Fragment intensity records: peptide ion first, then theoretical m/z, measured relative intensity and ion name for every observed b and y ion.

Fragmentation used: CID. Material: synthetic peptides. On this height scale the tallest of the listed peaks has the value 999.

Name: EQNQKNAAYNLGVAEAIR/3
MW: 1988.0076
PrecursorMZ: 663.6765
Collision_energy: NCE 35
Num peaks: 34
258.108 10 b2
288.203 40 y2
359.240 50 y3
371.678 20 b6++
372.151 10 b3
442.715 30 b8++
471.772 40 y9++
488.283 200 y4
500.210 30 b4
524.246 50 b9++
553.304 80 y10++
559.320 539 y5
581.268 140 b10++
588.822 20 y11++
624.341 90 y12++
628.305 60 b5
637.810 679 b11++
658.388 170 y6
715.410 999 y7
742.348 100 b6
745.410 10 y14++
751.373 180 b14++
809.439 30 y15++
813.385 30 b7
815.895 40 b15++
828.494 100 y8
851.413 100 b16++
866.460 80 y16++
884.422 40 b8
907.955 140 b17++
930.490 20 y17++
942.537 90 y9
1047.485 20 b9
1105.600 30 y10

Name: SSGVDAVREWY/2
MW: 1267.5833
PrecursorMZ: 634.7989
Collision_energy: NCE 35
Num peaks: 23
182.081 55 y1
232.093 55 b3
331.161 164 b4
368.160 123 y2
446.188 137 b5
451.222 27 b9++
469.722 14 y7++
497.203 55 y3
517.225 137 b6
519.256 41 y8++
544.262 999 b10++
547.767 110 y9++
591.283 27 y10++
616.294 397 b7
653.304 698 y4
752.373 356 y5
772.395 219 b8
823.410 274 y6
901.437 342 b9
938.437 684 y7
1037.505 41 y8
1087.517 383 b10
1094.526 96 y9

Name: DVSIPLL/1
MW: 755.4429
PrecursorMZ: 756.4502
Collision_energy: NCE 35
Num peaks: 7
245.186 20 y2
342.239 999 y3
415.219 50 b4
455.323 20 y4
512.271 30 b5
542.355 30 y5
625.356 170 b6

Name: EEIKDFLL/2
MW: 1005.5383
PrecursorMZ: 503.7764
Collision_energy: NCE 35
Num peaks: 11
245.186 666 y2
259.092 133 b2
372.177 266 b3
374.734 333 y6++
392.254 133 y3
438.229 400 b7++
439.255 67 y7++
635.376 999 y5
748.460 400 y6
762.367 67 b6
875.451 733 b7

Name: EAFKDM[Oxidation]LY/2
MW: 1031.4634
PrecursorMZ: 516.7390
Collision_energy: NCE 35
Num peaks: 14
182.081 999 y1
201.087 42 b2
295.165 213 y2
296.142 21 b5++
348.155 21 b3
416.699 106 y6++
426.202 170 b7++
442.201 42 y3
476.250 361 b4
557.228 149 y4
685.323 191 y5
738.313 42 b6
832.391 149 y6
851.397 255 b7

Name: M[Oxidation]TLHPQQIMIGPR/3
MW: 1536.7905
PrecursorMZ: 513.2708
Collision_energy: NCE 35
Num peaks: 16
249.090 444 b2
329.193 666 y3
426.705 555 b7++
442.277 999 y4
483.247 888 b8++
499.233 222 b4
520.289 555 y9++
548.768 666 b9++
573.318 999 y5
605.310 222 b10++
645.361 222 y11++
686.402 333 y6
695.885 111 y12++
814.460 111 y7
852.403 222 b7
965.487 111 b8

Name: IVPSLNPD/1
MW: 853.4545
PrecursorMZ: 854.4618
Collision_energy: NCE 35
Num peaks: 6
345.140 30 y3
510.329 40 b5
624.372 619 b6
642.309 999 y6
721.424 80 b7
741.378 20 y7

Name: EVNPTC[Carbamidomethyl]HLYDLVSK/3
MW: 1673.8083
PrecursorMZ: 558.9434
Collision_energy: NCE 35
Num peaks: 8
229.118 10 b2
446.297 10 y4
487.769 30 y8++
541.262 60 b5
567.784 140 y9++
618.308 60 y10++
666.834 999 y11++
724.388 340 y6

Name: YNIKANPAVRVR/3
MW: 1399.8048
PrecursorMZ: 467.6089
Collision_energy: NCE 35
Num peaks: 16
175.119 20 y1
274.187 10 y2
278.114 300 b2
349.227 40 y6++
391.198 30 b3
401.216 20 b7++
406.248 80 y7++
441.767 420 y8++
505.815 679 y9++
529.357 20 y4
562.357 999 y10++
564.320 30 b10++
600.394 20 y5
613.854 30 b11++
619.378 120 y11++
704.373 10 b6